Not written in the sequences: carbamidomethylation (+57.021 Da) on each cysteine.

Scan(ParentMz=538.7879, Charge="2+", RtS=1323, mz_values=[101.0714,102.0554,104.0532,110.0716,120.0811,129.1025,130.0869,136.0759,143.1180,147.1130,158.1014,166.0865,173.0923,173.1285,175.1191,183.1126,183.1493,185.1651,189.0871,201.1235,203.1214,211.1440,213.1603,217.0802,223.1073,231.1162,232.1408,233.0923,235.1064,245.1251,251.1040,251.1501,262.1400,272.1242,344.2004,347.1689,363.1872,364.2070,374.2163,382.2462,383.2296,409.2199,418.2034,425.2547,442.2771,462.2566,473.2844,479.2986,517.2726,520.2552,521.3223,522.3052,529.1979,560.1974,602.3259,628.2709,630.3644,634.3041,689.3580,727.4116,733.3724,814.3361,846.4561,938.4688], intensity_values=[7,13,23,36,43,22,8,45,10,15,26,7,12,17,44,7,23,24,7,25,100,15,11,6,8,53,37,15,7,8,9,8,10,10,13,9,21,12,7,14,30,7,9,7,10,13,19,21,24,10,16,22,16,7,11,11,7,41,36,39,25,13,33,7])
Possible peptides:
#1 MVLVGDVTDK: 99%
Mods: none
Elemental formula: C46H81N11O16S
Monoisotopic mass: 1075.5583 Da
Precursor mass error: +2.7 ppm
Share of listed intensity explained: 32%
Cleavages seen: 7 of 9
Protein match: Ribose-phosphate pyrophosphokinase 3 (PRS3, P38689)
Taxon: Saccharomyces cerevisiae
Stretches of unproven order: M1-V2, G5-D6
Marked peaks: immonium M = 104.05 | y1-18 = 129.10 | y1-17 = 130.09 | y1 = 147.11 | a2 = 203.12 | b2 = 231.12 | y2 = 262.14 | internal VGD = 272.12 | b3 = 344.20 | y3 = 363.19 | b4-18 = 425.25 | y4 = 462.26 | y6 = 634.30 | y7 = 733.37 | y8 = 846.46

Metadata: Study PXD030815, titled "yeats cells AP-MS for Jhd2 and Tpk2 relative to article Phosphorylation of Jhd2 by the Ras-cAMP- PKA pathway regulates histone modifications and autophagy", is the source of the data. The sample originates from Saccharomyces cerevisiae. The study asks how glucose availability, via the Ras-cAMP-PKA pathway, regulates histone H3K4 trimethylation through phosphorylation of the demethylase Jhd2 by the PKA subunit Tpk2. Affinity purification-mass spectrometry of tagged Jhd2 and Tpk2 from yeast was used to find interacting proteins and to map Jhd2 phosphorylation sites (S321, S340). Sample details: material: affinity-purified protein complexes from cell lysate; medium: YPD rich medium; time: grown to OD600 1.0; extract: anti-FLAG or IgG bead affinity purification, on-bead trypsin digest. Proteolysis was carried out with trypsin. The instrument in this experiment was Q Exactive HF; ions were fragmented by HCD.